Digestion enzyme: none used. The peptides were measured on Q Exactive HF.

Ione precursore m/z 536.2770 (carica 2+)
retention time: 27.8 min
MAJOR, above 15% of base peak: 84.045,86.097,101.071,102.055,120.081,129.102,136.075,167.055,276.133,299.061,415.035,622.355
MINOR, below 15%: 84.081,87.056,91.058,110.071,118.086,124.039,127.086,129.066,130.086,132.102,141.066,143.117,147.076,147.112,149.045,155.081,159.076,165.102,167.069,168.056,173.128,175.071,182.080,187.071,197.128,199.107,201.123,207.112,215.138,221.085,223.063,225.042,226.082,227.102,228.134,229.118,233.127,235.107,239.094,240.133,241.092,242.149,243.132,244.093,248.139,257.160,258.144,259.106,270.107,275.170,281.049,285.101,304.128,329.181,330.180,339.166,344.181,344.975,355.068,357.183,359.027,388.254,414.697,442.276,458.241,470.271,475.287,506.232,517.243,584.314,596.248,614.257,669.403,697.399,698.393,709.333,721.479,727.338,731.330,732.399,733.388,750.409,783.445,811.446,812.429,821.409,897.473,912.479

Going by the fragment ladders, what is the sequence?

Precursor m/z = 536.2770, charge = 2+, neutral mass = 1070.539 Da.

We read the y series from the C-terminus, starting from water plus a proton (19.018):
y1 147.112: +128.094 = K
y2 275.170: +128.058 = Q
y3 388.254: +113.084 = L/I
y4 475.287: +87.033 = S
y5 622.355: +147.068 = F
y6 750.409: +128.054 = Q
y7 897.473: +147.064 = F
What remains between the final y ion and the whole peptide (MH+)? 174.07 = a gap consistent with S + S

These singly charged ions give only part of the sequence: [174.07 Da]FQFSLQK. Each L may be isoleucine.

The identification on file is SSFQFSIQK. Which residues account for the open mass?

174.07: SS, 174.064 by calculation
Calculated mass 1070.540 Da; observed 1070.539 Da.

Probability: 99%
Peak identities:
120.081  immonium F
86.097  immonium L/I
129.102  y1-H2O+
101.071  immonium Q
84.045  immonium Q-NH3
622.355  y5+
84.081  immonium K-NH3
147.076  a2+
175.071  b2+
733.388  y6-NH3+
258.144  y2-NH3+
275.170  y2+
147.112  y1+
475.287  y4+
304.128  b3-H2O+
257.160  y2-H2O+
750.409  y6+
130.086  y1-NH3+
388.254  y3+
897.473  y7+
732.399  y6-H2O+
329.181  int(SIQ)